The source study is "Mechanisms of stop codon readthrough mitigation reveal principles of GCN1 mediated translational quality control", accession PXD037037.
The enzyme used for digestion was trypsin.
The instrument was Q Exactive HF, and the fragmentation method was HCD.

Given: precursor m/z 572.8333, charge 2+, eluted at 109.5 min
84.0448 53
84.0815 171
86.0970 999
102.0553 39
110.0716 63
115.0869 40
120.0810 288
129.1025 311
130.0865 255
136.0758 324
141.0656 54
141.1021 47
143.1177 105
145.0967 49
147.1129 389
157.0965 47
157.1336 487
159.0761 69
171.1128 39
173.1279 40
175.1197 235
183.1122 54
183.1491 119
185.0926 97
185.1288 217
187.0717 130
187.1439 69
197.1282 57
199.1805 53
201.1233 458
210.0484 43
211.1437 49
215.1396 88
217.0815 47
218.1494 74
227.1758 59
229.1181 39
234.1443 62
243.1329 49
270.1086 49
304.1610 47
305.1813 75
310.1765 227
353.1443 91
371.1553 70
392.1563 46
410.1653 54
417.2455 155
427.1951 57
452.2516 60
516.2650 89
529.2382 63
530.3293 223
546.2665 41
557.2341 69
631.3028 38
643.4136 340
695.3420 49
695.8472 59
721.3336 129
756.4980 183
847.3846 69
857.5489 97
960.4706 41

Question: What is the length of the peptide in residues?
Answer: It contains 10 residues.

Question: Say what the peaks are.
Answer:
* 84.0448 = imm. E-H2O
* 86.0970 = imm. L/I
* 102.0553 = imm. E
* 159.0761 = a2
* 175.1197 = y1
* 187.0717 = b2
* 270.1086 = b3-H2O
* 304.1610 = y2
* 371.1553 = b4-H2O
* 417.2455 = y3
* 530.3293 = y4
* 643.4136 = y5
* 756.4980 = y6
* 857.5489 = y7

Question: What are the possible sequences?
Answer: ADTTLLIIER [0.99]

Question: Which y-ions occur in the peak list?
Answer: y1, y2, y3, y4, y5, y6 and y7.

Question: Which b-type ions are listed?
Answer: b2.

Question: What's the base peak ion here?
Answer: The peak at m/z 86.0970 is imm. L/I: the immonium ion of leucine or isoleucine.